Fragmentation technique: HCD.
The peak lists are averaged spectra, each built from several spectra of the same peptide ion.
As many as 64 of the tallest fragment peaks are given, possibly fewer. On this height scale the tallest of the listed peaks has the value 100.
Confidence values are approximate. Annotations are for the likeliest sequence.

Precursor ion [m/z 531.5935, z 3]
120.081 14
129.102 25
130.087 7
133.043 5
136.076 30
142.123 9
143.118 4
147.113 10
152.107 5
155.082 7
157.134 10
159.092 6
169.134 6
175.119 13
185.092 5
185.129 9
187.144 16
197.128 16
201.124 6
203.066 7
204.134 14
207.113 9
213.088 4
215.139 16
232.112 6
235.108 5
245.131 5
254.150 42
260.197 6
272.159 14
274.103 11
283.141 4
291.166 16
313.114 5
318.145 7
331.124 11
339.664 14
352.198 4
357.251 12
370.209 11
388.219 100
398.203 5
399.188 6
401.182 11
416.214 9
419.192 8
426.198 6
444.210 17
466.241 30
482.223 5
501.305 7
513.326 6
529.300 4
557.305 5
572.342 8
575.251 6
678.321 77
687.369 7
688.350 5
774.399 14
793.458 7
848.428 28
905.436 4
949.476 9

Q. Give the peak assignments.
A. {"147.113": "y1 +K", "204.134": "y2 +G", "291.166": "y3 +S", "388.219": "y4 +P", "501.305": "y5 +I", "572.342": "y6 +A", "687.369": "y7 +D", "774.399": "y8 +S", "905.436": "y9 +M", "185.129": "b2 +IA", "444.210": "b5 +GSD", "129.102": "y1-H2O", "130.087": "y1-NH3", "370.209": "y4-H2O", "426.198": "b5-H2O", "157.134": "a2", "416.214": "a5", "274.103": "internal SDA", "331.124": "internal AGSD"}

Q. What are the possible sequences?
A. IAGSDIMMSDAIPSGK - high, 99%

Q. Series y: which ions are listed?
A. y1, y2, y3, y4, y5, y6, y7, y8 and y9.

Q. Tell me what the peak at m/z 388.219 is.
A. The ion y4 accounts for m/z 388.219: the last 4 residues (PSGK), charge 1+.